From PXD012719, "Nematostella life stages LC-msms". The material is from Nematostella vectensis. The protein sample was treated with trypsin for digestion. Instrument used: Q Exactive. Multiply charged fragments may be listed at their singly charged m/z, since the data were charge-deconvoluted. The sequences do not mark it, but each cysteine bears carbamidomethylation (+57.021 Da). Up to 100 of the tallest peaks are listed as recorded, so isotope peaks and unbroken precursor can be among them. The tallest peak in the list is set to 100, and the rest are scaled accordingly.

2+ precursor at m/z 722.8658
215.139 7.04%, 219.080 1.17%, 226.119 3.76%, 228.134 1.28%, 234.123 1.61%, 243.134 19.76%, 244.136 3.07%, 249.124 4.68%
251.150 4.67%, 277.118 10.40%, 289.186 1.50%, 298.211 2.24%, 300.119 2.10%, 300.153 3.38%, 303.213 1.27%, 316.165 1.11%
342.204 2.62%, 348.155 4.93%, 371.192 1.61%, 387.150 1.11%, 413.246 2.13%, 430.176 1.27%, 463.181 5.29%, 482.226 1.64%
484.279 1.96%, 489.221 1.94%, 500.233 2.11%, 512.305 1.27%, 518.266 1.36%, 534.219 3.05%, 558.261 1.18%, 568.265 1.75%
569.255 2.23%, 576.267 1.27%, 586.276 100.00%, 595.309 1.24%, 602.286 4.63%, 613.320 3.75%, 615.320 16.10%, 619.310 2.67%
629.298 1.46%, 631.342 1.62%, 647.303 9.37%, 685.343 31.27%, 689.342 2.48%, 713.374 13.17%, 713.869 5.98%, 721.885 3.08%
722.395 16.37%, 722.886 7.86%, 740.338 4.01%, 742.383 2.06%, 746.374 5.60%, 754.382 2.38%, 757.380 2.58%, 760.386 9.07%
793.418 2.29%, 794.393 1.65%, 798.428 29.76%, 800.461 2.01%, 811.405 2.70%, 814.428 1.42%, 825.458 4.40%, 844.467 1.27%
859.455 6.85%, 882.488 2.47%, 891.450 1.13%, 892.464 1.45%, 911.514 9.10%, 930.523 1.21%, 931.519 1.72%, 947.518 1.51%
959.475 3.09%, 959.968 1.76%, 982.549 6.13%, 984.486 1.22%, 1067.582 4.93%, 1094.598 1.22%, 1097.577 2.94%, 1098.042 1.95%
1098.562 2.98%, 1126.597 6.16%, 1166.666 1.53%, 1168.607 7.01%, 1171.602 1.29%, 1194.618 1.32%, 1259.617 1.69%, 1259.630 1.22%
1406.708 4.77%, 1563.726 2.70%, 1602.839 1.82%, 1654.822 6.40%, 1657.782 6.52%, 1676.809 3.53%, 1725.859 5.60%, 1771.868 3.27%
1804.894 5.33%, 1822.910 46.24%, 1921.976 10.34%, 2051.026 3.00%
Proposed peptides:
1) FEADALLVPPGCR - confident
PTMs: only the fixed ones | Elemental formula: C64H101N17O19S | Monoisotopic mass: 1443.7180 Da | Precursor mass error: -0.7 ppm | Matched intensity: 45% | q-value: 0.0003 | Order taken from the database: F1-E2, P10-R13
Labelled peaks: y(4) at 489.221 | y(5) at 586.276 | y(6) at 685.343 | y(7) at 798.428 | y(8) at 911.514 | y(9) at 982.549 | y(10) at 1097.577 | y(11) at 1168.607 | b(2) at 277.118 | b(3) at 348.155 | b(4) at 463.181 | b(5) at 534.219 | b(6) at 647.303 | b(7) at 760.386 | b(8) at 859.455 | y(5)-NH3 at 569.255 | b(6)-H2O at 629.298 | b(7)-H2O at 742.383 | a(2) at 249.124 | a(6) at 619.310 | internal ALL at 298.211 | internal DAL at 300.153 | internal ADAL at 371.192 | internal EADA at 387.150